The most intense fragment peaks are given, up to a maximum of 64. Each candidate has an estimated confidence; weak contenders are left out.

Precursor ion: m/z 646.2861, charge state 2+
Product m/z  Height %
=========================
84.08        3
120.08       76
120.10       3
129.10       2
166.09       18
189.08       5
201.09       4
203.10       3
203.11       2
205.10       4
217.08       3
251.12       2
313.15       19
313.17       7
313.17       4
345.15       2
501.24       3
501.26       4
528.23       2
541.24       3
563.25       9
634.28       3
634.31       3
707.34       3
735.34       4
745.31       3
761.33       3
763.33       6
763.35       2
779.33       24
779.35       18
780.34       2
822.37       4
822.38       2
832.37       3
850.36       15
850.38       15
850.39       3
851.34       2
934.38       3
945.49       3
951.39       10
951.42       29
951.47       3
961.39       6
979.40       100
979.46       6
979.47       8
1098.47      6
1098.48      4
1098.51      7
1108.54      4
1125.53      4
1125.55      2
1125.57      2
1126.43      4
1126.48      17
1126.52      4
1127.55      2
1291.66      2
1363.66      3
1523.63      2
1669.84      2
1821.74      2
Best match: SEQRYDAEFF (prob. 0.99)
Elemental formula: C58H78N14O20
Calculated monoisotopic mass: 1290.5517 Da
Intensity explained: 59%
Cleavages seen: 6 of 9
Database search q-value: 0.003
From protein: NBAS subunit of NRZ tethering complex (NBAS, A2RRP1)
Residues: 708-717
Taxon: Homo sapiens
Labelled peaks: 979.40 (b(8)) | 120.08 (imm(F)) | 779.33 (b(6)) | 313.15 (y(2)) | 166.09 (y(1)) | 1126.48 (b(9)) | 850.36 (b(7)) | 563.25 (internal-QRYD) | 961.39 (b(8)-H2O) | 189.08 (a(2)) | 201.09 (internal-AE) | 822.37 (a(7)) | 1098.48 (a(9)) | 217.08 (b(2)) | 761.33 (b(6)-H2O) | 501.24 (b(4)) | 832.37 (b(7)-H2O)

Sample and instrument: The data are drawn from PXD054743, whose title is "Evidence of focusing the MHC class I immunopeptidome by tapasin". Source species: Homo sapiens. Recorded for this sample: strain: LCL 721.220; material: B-lymphoblast cell line; genotype: HLA-B*44:05 W147A mutant with tapasin; extract: MHC class I immunoaffinity purified peptides, acid eluted; fraction: 1. Prep note: protease digestion skipped. Run on TripleTOF 5600.